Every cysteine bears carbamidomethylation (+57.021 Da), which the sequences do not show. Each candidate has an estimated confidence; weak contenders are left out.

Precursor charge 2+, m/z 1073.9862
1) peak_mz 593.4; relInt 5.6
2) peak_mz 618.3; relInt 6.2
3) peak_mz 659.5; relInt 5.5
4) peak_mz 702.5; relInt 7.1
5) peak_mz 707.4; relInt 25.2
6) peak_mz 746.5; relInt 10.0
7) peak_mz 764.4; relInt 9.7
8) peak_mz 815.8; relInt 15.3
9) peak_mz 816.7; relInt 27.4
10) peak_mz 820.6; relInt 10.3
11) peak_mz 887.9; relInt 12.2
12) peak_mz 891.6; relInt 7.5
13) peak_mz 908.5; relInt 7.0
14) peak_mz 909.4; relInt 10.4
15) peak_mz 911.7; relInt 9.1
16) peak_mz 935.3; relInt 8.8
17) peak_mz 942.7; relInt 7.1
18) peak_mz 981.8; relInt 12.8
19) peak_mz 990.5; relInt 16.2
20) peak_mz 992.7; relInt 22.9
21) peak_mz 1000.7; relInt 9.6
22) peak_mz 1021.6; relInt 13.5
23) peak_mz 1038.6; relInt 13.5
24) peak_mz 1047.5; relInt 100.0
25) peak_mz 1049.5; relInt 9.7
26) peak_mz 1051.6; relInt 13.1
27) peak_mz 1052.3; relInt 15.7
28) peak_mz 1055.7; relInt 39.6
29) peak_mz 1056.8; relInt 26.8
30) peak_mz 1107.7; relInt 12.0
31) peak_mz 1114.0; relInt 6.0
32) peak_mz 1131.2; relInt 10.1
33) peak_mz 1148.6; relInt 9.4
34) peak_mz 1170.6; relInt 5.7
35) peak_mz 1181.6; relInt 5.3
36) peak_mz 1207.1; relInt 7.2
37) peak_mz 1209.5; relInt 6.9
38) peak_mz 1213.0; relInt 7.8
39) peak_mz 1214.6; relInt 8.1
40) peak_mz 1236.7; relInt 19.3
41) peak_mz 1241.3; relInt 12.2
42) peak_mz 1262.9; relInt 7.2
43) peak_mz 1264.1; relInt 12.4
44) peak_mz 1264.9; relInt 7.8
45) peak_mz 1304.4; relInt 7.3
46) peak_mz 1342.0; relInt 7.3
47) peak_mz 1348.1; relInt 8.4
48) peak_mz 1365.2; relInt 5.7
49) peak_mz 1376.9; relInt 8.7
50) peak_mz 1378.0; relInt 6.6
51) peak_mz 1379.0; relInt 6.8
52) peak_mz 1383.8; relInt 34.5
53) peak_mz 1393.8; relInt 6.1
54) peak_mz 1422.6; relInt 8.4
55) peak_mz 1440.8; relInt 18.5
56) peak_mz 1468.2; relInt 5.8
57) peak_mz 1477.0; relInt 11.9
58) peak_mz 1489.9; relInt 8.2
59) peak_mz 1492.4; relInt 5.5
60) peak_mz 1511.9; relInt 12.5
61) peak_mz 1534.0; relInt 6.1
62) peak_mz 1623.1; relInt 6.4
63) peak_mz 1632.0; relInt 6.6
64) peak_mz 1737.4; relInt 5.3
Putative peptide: FNMDQQFEDTAINQYFK[Label:13C(6)15N(2)], 99%
Modified residues: a heavy SILAC label on K17 | Monoisotopic mass: 2145.9557 Da | Mass error: +1.0 ppm | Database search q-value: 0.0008 | Source protein: ABC transporter, ATP-binding protein (NWMN_0426, A0A0H3KEG5) | Residues: 269-285 | Taxon: Staphylococcus aureus
Fragment matches: 593.4 is y4, 618.3 is b5-H2O, 707.4 is y5, 746.5 is b6-H2O, 764.4 is b6, 820.6 is y6, 891.6 is y7, 911.7 is b7, 992.7 is y8, 1000.7 is y16++, 1107.7 is y9, 1236.7 is y10, 1383.8 is y11, 1440.8 is b12, 1511.9 is y12

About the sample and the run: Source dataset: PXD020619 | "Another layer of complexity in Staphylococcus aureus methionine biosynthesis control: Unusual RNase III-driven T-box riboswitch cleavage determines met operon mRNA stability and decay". This sample is of Staphylococcus aureus subsp. aureus str. Newman origin. Experimental condition: strain: Newman; material: cells; medium: chemically defined medium without methionine; treatment: methionine addition after methionine deprivation; dose: 10 mM methionine. Proteolysis was carried out with trypsin. Expect fragment mass errors of up to 0.5 m/z.